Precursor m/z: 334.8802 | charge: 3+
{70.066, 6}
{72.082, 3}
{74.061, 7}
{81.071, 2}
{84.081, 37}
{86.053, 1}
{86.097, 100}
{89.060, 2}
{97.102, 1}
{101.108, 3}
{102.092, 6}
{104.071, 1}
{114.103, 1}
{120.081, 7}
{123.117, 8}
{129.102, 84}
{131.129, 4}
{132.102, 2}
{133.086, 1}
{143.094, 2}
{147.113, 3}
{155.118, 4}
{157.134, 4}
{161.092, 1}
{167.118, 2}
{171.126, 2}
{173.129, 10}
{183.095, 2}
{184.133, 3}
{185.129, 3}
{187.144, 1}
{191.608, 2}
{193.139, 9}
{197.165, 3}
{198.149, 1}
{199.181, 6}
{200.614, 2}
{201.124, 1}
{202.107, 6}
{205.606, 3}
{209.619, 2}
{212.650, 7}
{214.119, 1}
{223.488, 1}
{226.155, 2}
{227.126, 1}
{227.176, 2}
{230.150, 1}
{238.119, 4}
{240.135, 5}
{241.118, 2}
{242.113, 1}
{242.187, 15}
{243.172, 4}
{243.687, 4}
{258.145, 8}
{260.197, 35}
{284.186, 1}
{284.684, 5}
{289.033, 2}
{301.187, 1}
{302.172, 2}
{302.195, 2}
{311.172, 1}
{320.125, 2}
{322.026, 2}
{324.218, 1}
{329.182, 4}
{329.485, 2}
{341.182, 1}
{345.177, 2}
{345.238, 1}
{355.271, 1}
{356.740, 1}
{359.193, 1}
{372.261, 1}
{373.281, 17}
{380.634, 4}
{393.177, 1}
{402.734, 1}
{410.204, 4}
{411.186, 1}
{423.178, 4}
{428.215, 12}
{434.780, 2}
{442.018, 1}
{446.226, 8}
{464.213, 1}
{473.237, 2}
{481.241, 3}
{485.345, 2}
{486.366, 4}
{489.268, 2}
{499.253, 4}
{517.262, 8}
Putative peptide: KESTAIIKL
Chance of being right: 99%
PTMs: none
Molecular formula: C45H83N11O14
Share of listed intensity explained: 51%
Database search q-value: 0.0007
Stretches of unproven order: K1-E2
Matched peaks: 74.06 = imm. T | 84.08 = imm. K-NH3 | 86.10 = imm. L/I | 101.11 = a1 | 132.10 = y1 | 187.14 = y3(2+) | 230.15 = a2 | 240.14 = b2-H2O | 241.12 = b2-NH3 | 242.19 = y2-H2O | 243.17 = y2-NH3 | 243.69 = y4(2+) | 258.15 = b2 | 260.20 = y2 | 345.18 = b3 | 355.27 = y3-H2O | 373.28 = y3 | 428.22 = b4-H2O | 446.23 = b4 | 486.37 = y4 | 489.27 = a5 | 499.25 = b5-H2O | 517.26 = b5

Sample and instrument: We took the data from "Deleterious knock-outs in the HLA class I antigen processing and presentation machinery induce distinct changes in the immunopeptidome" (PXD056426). Organism of origin: Homo sapiens. Sample details: strain: HAP1; material: cultured cells; extract: HLA class I immunopeptides (W6/32 immunoprecipitation). Enzyme field: none; sample not digested. Data were collected with HCD fragmentation on Q Exactive HF.